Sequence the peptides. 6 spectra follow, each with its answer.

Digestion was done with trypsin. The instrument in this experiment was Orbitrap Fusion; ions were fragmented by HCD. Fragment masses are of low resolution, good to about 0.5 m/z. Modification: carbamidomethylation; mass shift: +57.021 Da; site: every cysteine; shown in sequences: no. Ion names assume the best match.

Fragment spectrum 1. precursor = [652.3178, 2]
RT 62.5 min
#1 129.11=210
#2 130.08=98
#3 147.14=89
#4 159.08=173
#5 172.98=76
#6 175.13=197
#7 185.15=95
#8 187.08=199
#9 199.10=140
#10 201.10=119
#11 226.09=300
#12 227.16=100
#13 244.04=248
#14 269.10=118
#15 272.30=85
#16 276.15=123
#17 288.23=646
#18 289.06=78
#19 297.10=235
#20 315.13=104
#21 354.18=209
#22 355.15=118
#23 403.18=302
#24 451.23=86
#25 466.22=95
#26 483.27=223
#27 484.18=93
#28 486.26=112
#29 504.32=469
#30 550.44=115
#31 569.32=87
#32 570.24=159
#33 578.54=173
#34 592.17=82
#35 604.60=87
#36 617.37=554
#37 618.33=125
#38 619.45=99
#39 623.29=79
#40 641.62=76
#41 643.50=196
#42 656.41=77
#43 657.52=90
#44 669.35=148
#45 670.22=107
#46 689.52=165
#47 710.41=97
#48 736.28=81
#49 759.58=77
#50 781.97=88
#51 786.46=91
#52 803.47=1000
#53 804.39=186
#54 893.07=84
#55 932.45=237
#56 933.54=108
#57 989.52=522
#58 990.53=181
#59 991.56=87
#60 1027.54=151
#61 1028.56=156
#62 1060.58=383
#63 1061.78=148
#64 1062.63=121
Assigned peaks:
mz,ion
159.08,immonium W
175.13,y1
226.09,b2-H2O
244.04,b2
288.23,y2
297.10,b3-H2O
315.13,b3
354.18,b4-H2O
403.18,y3
483.27,b5-H2O
486.26,y4-H2O or y8-H2O²⁺
504.32,y4
617.37,y5
618.33,y5 13C
643.50,p-H2O²⁺
669.35,b6-H2O
786.46,y6-NH3
803.47,y6
804.39,y6 13C
932.45,y7
933.54,y7 13C
989.52,y8
990.53,y8 13C
1060.58,y9
1061.78,y9 13C
Proposed peptides:
  ENAGEWLTDLR [99%]
Modified residues: none
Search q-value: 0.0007

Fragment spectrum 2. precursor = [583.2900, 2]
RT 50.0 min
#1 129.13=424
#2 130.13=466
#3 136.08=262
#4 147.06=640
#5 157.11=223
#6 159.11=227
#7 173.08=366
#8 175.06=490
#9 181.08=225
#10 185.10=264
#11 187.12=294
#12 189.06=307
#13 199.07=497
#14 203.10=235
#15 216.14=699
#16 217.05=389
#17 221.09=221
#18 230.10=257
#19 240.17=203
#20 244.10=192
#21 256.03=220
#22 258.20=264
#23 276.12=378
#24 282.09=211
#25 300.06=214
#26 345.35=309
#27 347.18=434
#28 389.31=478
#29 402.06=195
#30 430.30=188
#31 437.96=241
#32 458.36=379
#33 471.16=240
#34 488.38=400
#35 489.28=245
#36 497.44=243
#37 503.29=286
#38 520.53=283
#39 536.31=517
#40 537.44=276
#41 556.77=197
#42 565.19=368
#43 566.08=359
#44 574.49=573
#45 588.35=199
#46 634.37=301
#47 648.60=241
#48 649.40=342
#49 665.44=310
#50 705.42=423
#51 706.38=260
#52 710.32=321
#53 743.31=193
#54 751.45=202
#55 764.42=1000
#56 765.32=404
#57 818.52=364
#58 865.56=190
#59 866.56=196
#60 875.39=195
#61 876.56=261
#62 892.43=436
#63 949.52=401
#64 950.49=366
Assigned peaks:
mz,ion
129.13,y1-H2O
147.06,y1
173.08,b2
256.03,b3-H2O
258.20,y2-H2O
276.12,y2
389.31,y3
402.06,b4
497.44,y8²⁺
536.31,y4
574.49,p-H2O²⁺
649.40,y5
764.42,y6
765.32,y6 13C
892.43,y7
Proposed peptides:
  GDTQDLFLEK [99%]
Modified residues: none
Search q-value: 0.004

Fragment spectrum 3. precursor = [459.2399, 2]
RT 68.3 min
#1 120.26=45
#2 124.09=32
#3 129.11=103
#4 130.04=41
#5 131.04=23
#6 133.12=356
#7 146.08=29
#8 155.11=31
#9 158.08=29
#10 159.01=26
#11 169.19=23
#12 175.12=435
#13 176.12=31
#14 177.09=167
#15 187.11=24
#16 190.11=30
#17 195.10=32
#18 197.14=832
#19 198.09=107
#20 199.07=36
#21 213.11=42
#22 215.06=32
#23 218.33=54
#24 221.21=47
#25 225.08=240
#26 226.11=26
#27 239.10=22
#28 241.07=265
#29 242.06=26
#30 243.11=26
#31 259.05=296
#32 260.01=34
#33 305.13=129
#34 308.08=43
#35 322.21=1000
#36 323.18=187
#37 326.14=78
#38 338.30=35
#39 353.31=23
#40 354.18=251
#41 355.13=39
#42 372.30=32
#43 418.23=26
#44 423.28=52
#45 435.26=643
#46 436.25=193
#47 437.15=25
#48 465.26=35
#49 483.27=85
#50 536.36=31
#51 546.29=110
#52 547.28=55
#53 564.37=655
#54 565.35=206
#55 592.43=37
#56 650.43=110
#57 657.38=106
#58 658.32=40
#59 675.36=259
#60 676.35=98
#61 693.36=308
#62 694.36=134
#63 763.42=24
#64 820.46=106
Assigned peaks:
mz,ion
158.08,y1-NH3
175.12,y1
197.14,a2
225.08,b2
305.13,y2-NH3
322.21,y2
326.14,a3
354.18,b3
355.13,b3 13C
418.23,y3-NH3
435.26,y3
436.25,y3 13C
465.26,b4-H2O
483.27,b4
546.29,y4-H2O
564.37,y4
565.35,y4 13C
675.36,y5-H2O
693.36,y5
694.36,y5 13C
Proposed peptides:
  (pyro)-QIEEIFR [99%]
Modified residues: cyclisation to pyroglutamate on the N-terminus
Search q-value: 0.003

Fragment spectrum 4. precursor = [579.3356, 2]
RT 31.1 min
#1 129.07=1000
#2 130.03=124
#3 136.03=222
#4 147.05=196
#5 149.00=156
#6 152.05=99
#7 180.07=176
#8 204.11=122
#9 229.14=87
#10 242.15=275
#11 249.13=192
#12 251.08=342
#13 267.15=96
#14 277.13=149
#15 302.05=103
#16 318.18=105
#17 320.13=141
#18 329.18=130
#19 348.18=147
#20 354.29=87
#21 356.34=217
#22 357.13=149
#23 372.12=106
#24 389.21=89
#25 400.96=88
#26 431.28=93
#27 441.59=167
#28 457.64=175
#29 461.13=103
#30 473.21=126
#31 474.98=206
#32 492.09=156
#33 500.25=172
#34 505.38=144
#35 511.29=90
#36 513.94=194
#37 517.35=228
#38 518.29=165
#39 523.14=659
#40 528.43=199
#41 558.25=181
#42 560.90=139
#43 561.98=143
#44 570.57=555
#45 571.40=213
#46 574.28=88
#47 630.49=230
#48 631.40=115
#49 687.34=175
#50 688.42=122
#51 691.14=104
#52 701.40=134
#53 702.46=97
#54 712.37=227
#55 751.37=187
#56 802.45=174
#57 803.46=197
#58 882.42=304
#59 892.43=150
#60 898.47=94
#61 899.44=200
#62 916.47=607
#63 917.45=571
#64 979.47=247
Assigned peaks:
mz,ion
129.07,y1-H2O
147.05,y1
204.11,y2
242.15,b2
318.18,y3
356.34,b3
389.21,y4
500.25,a5 or y6-NH3
511.29,b5-NH3
517.35,y6
523.14,y11²⁺
528.43,b5
570.57,p-H2O²⁺
630.49,y7
631.40,y7 13C
701.40,y8
802.45,y9
916.47,y10
Proposed peptides:
  IKNTALGAANGK [99%]
Modified residues: none
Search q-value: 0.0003

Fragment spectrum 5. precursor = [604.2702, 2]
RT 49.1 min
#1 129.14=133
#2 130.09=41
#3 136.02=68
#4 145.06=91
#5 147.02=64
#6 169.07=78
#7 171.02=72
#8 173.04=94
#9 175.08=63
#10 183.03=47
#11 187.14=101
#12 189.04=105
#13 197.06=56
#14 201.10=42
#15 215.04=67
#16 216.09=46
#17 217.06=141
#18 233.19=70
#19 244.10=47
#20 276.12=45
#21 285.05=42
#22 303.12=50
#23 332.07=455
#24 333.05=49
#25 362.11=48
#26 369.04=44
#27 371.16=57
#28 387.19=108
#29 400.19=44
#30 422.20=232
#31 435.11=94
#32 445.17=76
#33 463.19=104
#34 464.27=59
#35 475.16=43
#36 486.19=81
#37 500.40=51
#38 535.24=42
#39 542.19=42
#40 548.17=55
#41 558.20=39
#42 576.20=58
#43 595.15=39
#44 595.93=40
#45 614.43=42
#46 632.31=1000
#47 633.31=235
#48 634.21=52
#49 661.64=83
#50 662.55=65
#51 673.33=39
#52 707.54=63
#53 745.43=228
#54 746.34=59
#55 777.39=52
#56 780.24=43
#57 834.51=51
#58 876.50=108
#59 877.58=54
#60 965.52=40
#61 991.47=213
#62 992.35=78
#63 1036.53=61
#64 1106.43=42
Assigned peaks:
mz,ion
129.14,y1-H2O
147.02,y1
189.04,a2
217.06,b2
244.10,y2-H2O
332.07,b3
422.20,y3
435.11,a4
445.17,b4-H2O
463.19,b4
535.24,y4
558.20,b5-H2O
576.20,b5
632.31,y5
633.31,y5 13C
673.33,b6
745.43,y6
746.34,y6 13C
876.50,y7
877.58,y7 13C
991.47,y8
992.35,y8 13C
1106.43,y9
Proposed peptides:
  TDDMLPICDK [99%]
Modified residues: only the fixed ones
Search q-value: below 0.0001

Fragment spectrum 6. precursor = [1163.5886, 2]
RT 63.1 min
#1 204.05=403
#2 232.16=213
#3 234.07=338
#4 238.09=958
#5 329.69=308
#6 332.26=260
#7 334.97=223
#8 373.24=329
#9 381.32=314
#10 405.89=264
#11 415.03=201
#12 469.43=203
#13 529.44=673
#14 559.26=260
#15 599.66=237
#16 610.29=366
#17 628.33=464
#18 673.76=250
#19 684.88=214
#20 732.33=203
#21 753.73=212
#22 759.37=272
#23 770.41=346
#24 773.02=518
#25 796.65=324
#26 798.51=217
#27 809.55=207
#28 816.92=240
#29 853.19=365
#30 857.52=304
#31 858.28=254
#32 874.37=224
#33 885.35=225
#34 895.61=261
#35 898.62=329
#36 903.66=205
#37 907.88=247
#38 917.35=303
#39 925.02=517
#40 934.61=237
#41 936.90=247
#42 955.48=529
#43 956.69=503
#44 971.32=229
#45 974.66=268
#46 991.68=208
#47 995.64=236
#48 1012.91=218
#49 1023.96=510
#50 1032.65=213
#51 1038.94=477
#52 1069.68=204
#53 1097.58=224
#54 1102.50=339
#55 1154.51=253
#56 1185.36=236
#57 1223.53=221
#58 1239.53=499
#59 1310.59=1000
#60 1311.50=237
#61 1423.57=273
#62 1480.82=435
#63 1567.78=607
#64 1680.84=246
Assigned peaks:
mz,ion
234.07,y2
373.24,b3
559.26,b5
628.33,b6-H2O
759.37,b7
770.41,y7
885.35,b9-H2O
898.62,y8
903.66,b9
955.48,y9
1069.68,b11-H2O
1154.51,p-H2O²⁺
1239.53,y12
1310.59,y13
1311.50,y13 13C
1423.57,y14
1480.82,y15
1567.78,y16
1680.84,y17
Proposed peptides:
  IVCVSSISGIAGNLGQSNYATSK [99%]
Modified residues: only the fixed ones
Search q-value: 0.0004